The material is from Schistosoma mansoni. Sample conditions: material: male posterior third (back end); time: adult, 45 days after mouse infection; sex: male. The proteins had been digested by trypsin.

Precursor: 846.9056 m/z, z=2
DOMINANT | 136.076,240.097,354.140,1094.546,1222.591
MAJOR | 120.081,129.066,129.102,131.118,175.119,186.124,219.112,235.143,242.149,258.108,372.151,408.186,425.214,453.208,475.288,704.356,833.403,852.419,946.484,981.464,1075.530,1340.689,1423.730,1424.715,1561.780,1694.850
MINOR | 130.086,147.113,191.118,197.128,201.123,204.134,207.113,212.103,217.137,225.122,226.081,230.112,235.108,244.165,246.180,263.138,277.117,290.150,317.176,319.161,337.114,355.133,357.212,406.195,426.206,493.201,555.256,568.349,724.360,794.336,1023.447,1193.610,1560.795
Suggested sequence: EQNVFEIENDTQVK
Confidence: 99%
PTMs: none; Elemental formula: C72H113N19O28; Calculated mass: 1691.8002 Da; Error: -2.1 ppm; Source protein: Eukaryotic translation initiation factor 3 subunit L (A0A5K4FC02); Residues: 29-42; Species: Schistosoma mansoni; Residues whose order the peaks leave open: E1-Q2, N9-D10, T11-Q12
Explained peaks:
ion	m/z
b2-H2O	240.10
b3-H2O	354.14
y10	1222.59
imm. F	120.08
b2	258.11
y1-H2O	129.10
y4	475.29
y9	1075.53
y8	946.48
y7	833.40
y6	704.36
b4-H2O	453.21
b3	372.15
y1	147.11
a2	230.11
y1-NH3	130.09
y3-NH3	357.21
y2	246.18
Looks chimeric with: LQQFFNHHM[Oxidation]FVLEQEEYKR (3+, m/z 847.08): y1 175.12, b2 242.15, y5 724.36, y6 852.42, y7 981.46, y8 1094.55, y9 1193.61, y10 1340.69